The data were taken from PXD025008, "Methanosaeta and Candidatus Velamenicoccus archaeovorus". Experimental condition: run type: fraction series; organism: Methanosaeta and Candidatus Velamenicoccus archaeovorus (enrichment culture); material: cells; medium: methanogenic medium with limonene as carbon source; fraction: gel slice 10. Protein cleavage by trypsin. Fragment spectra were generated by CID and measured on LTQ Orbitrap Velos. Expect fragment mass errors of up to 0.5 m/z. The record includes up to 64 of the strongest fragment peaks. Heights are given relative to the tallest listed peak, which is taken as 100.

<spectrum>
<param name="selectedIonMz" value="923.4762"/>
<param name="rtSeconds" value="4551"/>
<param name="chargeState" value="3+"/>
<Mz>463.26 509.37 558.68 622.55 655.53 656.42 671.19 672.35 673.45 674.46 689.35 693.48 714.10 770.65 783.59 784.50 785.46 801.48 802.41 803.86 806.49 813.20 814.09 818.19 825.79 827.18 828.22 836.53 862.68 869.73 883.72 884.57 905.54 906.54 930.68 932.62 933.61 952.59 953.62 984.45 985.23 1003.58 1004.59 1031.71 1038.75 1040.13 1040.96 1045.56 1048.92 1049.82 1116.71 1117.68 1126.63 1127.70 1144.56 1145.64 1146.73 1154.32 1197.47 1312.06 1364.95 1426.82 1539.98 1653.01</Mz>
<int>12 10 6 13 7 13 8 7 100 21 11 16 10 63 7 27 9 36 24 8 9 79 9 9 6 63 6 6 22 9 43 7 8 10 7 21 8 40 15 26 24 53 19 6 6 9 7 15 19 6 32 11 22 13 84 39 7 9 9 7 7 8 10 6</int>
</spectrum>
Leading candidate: LSMDLELQDVPGQLLLAMQPLSDNK (0.99)
Modifications: none; Elemental formula: C120H202N30O40S2; Calculated monoisotopic mass: 2767.4136 Da; Error: -2.5 ppm; Cleavages seen: 13 of 24; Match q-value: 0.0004; Neutral mass: 2767.407 Da; Residues the ladder does not order: L1-E6, L7-Q8, P11-Q13, P20-L21, D23-K25
Peak identities: 463.26 [y4], 673.45 [y6 +PL], 801.48 [y7 +Q], 932.62 [y8 +M], 1003.58 [y9 +A], 1116.71 [y10 +L], 813.20 [y15++], 862.68 [y16++ +V], 689.35 [b6], 930.68 [b8 +LQ], 1045.56 [b9 +D], 1144.56 [b10 +V], 1426.82 [b13 +PGQ], 714.10 [b13++], 1539.98 [b14 +L], 770.65 [b14++], 1653.01 [b15 +L], 827.18 [b15++], 883.72 [b16++ +L], 1048.92 [b19++ +AMQ], 1197.47 [b22++ +PLS], 655.53 [y6-H2O], 656.42 [y6-NH3], 783.59 [y7-H2O], 1031.71 [y19-H2O++], 1126.63 [b10-H2O], 818.19 [b15-H2O++], 784.50 [b7-H2O or y7-NH3], 984.45 [b18++ or y18++], 674.46 [y6 isotope], 933.61 [y8 isotope], 1004.59 [y9 isotope], 1117.68 [y10 isotope], 1127.70 [b10-H2O isotope], 1145.64 [b10 isotope]